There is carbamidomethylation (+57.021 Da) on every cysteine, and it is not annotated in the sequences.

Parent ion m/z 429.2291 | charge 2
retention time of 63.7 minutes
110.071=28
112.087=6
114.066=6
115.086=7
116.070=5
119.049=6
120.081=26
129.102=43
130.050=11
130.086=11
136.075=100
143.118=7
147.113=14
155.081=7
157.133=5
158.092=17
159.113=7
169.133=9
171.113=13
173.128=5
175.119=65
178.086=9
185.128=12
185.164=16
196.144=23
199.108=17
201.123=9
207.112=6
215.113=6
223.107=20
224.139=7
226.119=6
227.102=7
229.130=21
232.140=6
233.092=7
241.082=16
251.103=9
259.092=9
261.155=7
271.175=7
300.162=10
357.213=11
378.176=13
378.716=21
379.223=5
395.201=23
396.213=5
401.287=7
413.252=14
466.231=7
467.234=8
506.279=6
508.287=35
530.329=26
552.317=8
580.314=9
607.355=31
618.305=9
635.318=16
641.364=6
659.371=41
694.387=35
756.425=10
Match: YSVIYGR
Assignment confidence: 99%
Calculated mass: 856.4443 Da | Precursor mass error: -0.8 ppm | Protein match: NGFI-A-binding protein 2 (Nab2, Q61127) | Position in protein: 298-304 | Species: Mus musculus
Fragment matches:
110.071=28 <n/a>
112.087=6 <imm(R-NH3)>
114.066=6 <n/a>
115.086=7 <n/a>
116.070=5 <n/a>
119.049=6 <n/a>
120.081=26 <n/a>
129.102=43 <n/a>
130.050=11 <n/a>
130.086=11 <n/a>
136.075=100 <imm(Y)>
143.118=7 <n/a>
147.113=14 <n/a>
155.081=7 <n/a>
157.133=5 <n/a>
158.092=17 <y1-NH3>
159.113=7 <n/a>
169.133=9 <n/a>
171.113=13 <n/a>
173.128=5 <n/a>
175.119=65 <y1>
178.086=9 <n/a>
185.128=12 <n/a>
185.164=16 <n/a>
196.144=23 <n/a>
199.108=17 <n/a>
201.123=9 <n/a>
207.112=6 <n/a>
215.113=6 <y2-NH3>
223.107=20 <a2>
224.139=7 <n/a>
226.119=6 <n/a>
227.102=7 <n/a>
229.130=21 <n/a>
232.140=6 <y2>
233.092=7 <b2-H2O>
241.082=16 <n/a>
251.103=9 <b2>
259.092=9 <n/a>
261.155=7 <n/a>
271.175=7 <n/a>
300.162=10 <n/a>
357.213=11 <n/a>
378.176=13 <y3-NH3>
378.716=21 <n/a>
379.223=5 <n/a>
395.201=23 <y3>
396.213=5 <n/a>
401.287=7 <n/a>
413.252=14 <n/a>
466.231=7 <n/a>
467.234=8 <n/a>
506.279=6 <n/a>
508.287=35 <y4>
530.329=26 <n/a>
552.317=8 <n/a>
580.314=9 <n/a>
607.355=31 <y5>
618.305=9 <n/a>
635.318=16 <n/a>
641.364=6 <n/a>
659.371=41 <n/a>
694.387=35 <y6>
756.425=10 <n/a>
Probable second peptide in the scan: TPEELLR, 2+, precursor 429.24. Ions: b2 199.108 | y3 401.287 | y4 530.329 | y5 659.371 | y6 756.425

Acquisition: The sample under study is from Mus musculus. Protein cleavage by trypsin. Spectra were recorded on Orbitrap Exploris 480 using HCD fragmentation.